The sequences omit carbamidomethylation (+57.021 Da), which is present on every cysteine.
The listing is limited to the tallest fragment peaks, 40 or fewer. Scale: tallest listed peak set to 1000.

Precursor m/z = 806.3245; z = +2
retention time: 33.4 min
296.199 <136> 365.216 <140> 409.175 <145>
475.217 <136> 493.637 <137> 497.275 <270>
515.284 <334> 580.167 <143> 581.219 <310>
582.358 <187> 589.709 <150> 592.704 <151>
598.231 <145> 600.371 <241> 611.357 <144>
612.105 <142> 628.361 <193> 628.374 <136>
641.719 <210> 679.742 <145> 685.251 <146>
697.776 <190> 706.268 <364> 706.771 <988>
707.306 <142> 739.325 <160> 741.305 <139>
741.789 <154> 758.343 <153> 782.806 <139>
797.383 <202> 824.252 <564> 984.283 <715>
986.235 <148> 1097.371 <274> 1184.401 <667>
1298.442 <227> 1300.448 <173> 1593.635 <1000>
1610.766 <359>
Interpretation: ISLNSLCY(ph)GDM(ox)DK
How sure: confident
Could also be: none found
Modified residues: phosphorylation on Y8 and oxidation on M11; Molecular formula: C63H103N16O27PS2; Calculated monoisotopic mass: 1610.6358 Da; Matched intensity: 44%; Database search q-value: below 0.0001; Protein's organism: Homo sapiens; Order taken from the database: I1-S2, G9-D10, M11-K13
Fragment ions: b3-H2O (296.20), y3 (409.18), b5-H2O (497.28), b5 (515.28), y5 (581.22), y9++ (592.70), a6 (600.37), b6 (628.36), y11++ (706.27), y6 (824.25), y7 (984.28), y8 (1097.37), y9 (1184.40), y10 (1298.44)

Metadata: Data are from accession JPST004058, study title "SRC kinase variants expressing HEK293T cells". Sample species: Homo sapiens. The proteins had been digested by trypsin.